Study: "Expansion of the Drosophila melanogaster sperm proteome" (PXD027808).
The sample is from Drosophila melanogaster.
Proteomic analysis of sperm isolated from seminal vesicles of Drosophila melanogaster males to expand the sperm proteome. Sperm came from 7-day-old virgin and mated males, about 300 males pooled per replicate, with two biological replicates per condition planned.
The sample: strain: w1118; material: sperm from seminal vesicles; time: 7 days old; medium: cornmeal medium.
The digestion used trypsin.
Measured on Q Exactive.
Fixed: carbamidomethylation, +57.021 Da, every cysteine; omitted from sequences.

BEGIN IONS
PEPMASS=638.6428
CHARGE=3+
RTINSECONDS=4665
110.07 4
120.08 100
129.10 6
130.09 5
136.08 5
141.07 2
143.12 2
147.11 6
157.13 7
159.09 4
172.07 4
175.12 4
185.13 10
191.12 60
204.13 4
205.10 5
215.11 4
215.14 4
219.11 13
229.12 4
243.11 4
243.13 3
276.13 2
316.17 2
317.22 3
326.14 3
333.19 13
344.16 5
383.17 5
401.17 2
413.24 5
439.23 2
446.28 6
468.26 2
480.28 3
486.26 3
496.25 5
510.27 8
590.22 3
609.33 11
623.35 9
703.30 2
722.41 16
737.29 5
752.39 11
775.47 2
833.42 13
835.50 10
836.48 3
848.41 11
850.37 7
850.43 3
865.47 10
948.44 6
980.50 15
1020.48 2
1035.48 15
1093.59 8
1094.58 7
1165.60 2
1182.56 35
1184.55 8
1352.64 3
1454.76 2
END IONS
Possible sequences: {"AFGGGATGIFSN[Deamidated]SHYIWK": "confident"}
Modified residues: deamidation on N12 | Precursor error: -2.2 ppm | Matched intensity: 61% | Cleavages seen: 11 of 17 | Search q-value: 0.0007 | Protein: Cytosol aminopeptidase (S-Lap4, Q95R35) | Taxon: Drosophila melanogaster | Observed mass: 1912.907 Da
Annotation:
y1	147.11
y2	333.19
y3	446.28
y4	609.33
y6	833.42
y7	948.44
y8	1035.48
y9	1182.56
y11	1352.64
y16(2+)	848.41
b2	219.11
b3	276.13
y1-H2O	129.10
y1-NH3	130.09
y2-NH3	316.17
a2	191.12
internal-GGG	172.07
internal-FG	205.10
internal-GGGA	243.11
Imm-H	110.07
Imm-F	120.08
Imm-Y	136.08
Imm-W	159.09